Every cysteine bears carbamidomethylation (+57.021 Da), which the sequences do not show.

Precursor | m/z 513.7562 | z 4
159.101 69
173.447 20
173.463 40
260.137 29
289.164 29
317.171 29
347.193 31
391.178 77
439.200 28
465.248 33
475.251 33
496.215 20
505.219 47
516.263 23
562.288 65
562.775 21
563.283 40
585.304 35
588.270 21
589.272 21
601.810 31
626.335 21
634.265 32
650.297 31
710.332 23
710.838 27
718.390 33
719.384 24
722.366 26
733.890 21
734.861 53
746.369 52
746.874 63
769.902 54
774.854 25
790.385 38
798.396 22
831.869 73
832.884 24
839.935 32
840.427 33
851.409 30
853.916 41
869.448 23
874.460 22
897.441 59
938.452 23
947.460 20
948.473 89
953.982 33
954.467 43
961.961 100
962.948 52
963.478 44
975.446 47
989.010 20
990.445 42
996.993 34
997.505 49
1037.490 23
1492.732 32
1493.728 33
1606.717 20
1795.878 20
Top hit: EISQSRNPSVSEHLPDEK
Probability correct: 99%
Other candidates: nothing close
Formula: C85H138N26O33; Precursor mass error: +1.8 ppm; Share of listed intensity explained: 36%; Bond coverage: 14 of 17
Assignments:
m/z 260.137: z2
m/z 347.193: c3
m/z 465.248: c8 2+
m/z 475.251: c4
m/z 562.288: c5
m/z 562.775: z10 2+
m/z 585.304: z5
m/z 601.810: c11 2+
m/z 718.390: c6
m/z 722.366: z6
m/z 734.861: c13 2+
m/z 746.369: z13 2+
m/z 746.874: z13 2+ iso1
m/z 839.935: c15 2+
m/z 851.409: z7
m/z 853.916: z15 2+
m/z 897.441: c16 2+
m/z 938.452: z8
m/z 953.982: z17 2+
m/z 961.961: c17 2+
m/z 1037.490: z9

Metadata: Derived from Mus musculus. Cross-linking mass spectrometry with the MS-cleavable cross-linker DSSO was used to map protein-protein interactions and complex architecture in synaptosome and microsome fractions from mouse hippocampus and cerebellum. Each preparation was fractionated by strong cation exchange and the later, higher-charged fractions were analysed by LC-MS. Experimental condition: run type: fraction series; strain: C57BL/6; material: cerebellum; extract: synaptosome fraction; treatment: DSSO cross-linking; fraction: SCX fraction 18. Proteolysis: trypsin. Instrument and fragmentation method: LTQ Orbitrap Elite, ETD.